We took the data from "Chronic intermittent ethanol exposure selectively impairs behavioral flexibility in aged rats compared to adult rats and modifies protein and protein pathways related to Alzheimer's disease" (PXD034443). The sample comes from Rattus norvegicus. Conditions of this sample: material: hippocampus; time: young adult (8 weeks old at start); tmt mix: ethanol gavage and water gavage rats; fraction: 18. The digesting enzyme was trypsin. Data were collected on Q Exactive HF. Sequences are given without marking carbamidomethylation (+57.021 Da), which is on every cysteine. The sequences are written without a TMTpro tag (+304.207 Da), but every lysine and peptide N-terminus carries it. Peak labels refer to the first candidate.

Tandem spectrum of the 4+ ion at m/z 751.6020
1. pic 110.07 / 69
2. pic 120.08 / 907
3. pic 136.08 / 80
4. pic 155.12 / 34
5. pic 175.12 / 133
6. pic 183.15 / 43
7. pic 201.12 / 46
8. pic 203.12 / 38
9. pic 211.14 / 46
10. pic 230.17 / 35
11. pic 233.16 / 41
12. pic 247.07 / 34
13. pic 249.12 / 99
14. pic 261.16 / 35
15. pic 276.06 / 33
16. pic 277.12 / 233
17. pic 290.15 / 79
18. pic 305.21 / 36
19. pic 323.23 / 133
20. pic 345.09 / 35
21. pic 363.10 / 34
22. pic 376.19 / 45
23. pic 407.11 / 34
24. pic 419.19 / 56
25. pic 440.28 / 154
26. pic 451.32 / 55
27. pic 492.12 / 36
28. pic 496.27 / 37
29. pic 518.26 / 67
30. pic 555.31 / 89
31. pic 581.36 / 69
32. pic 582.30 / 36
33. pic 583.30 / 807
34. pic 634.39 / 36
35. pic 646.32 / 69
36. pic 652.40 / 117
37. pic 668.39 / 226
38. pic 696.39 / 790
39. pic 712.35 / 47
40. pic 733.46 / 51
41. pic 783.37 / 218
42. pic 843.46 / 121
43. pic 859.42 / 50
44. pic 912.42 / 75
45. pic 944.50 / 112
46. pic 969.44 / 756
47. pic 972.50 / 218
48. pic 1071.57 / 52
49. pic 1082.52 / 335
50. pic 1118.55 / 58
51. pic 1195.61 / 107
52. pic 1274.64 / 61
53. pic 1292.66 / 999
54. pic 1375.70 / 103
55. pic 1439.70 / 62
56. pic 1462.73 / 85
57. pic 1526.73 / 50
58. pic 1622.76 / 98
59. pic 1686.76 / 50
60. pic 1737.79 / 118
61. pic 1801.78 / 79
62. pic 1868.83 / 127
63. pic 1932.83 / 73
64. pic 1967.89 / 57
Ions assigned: y1 +R at 175.12; y2 +D at 290.15; y3 +E at 419.19; y4 +V at 518.26; y5 +Q at 646.32; y6 +H at 783.37; y7 +E at 912.42; y8 +G at 969.44; y9 +I at 1082.52; y10 +L at 1195.61; y11 +P at 1292.66; y12 +M[+15.9949] at 1439.70; y13 +S at 1526.73; y14 +C at 1686.76; y15 +D at 1801.78; y16 +M at 1932.83; b2 +DY at 583.30; b3 +I at 696.39; b4 +F at 843.46; b5 +E at 972.50; b6 +V at 1071.57; y11-18 at 1274.64; y12-64 at 1375.70; y13-64 at 1462.73; y14-64 at 1622.76; y15-64 at 1737.79; y16-64 at 1868.83; y17-64 at 1967.89; a2 at 555.31; a3 at 668.39; a5 at 944.50; int(PL-28) at 183.15; int(PL) at 211.14; int(IF-28) at 233.16; int(MD) at 247.07; int(FE-28) at 249.12; int(IF) at 261.16; int(DC) at 276.06; int(FE) at 277.12; int(DCS-18) at 345.09; int(DCS) at 363.10; int(FEV) at 376.19; int(MDC) at 407.11; imm H at 110.07; imm F at 120.08; imm Y at 136.08; tag ion at 305.21
Peptide matches: {"DYIFEVMDCSM[+15.9949]PLIGEHQVEDR": 0.98}
Formula: C123[13C]7H200N30[15N]2O43S3 | Theoretical neutral mass: 3002.3785 Da | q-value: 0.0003